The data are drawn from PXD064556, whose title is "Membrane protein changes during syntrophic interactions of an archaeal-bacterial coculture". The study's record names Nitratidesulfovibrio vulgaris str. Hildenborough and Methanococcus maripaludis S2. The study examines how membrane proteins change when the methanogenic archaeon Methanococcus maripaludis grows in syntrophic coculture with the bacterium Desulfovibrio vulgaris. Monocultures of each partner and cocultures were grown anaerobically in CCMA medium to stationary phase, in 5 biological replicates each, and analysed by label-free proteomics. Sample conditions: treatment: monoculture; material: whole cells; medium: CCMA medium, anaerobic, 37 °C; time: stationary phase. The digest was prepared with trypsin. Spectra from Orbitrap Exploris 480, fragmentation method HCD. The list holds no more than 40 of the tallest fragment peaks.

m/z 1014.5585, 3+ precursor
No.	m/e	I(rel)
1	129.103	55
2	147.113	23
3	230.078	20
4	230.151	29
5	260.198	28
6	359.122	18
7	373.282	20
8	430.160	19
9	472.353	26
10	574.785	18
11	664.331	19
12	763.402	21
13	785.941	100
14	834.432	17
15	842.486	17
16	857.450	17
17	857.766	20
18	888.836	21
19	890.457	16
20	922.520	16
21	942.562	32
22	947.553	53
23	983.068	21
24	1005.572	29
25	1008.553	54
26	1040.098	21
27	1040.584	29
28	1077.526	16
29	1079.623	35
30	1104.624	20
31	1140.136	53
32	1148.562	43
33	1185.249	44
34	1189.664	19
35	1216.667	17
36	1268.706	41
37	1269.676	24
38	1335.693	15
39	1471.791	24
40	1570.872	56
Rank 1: EFTKGTVAENAPIIPVSAHHGANLDVLLK
Match confidence: very high, 99%
Molecular formula: C137H221N37O41
Calculated mass: 3040.6346 Da
Precursor mass error: +6.3 ppm
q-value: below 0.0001
Source protein: Translation initiation factor 2 subunit gamma (eif2g, Q6LXY6)
Location: 165-193
Taxon: Methanococcus maripaludis
Residues whose order the peaks leave open: E1-F2, G5-T6, P12-I13, P15-A18, G21-D25
Peak labels:
y1-18	129.103
y1	147.113
internal TK	230.151
y2	260.198
y3	373.282
y4	472.353
b11^2+	574.785
b6	664.331
b7	763.402
y15^2+	785.941
b8	834.432
y16^2+	842.486
y26^3+	888.836
y27^3+	922.520
y9	942.562
y18^2+	947.553
y19^2+	983.068
p-18^3+	1008.553
y20^2+	1040.098
b10	1077.526
y10	1079.623
y21^2+	1104.624
y22^2+	1140.136
b11	1148.562
y23^2+	1189.664
y11	1216.667
y25^2+	1268.706
b14	1471.791
y15	1570.872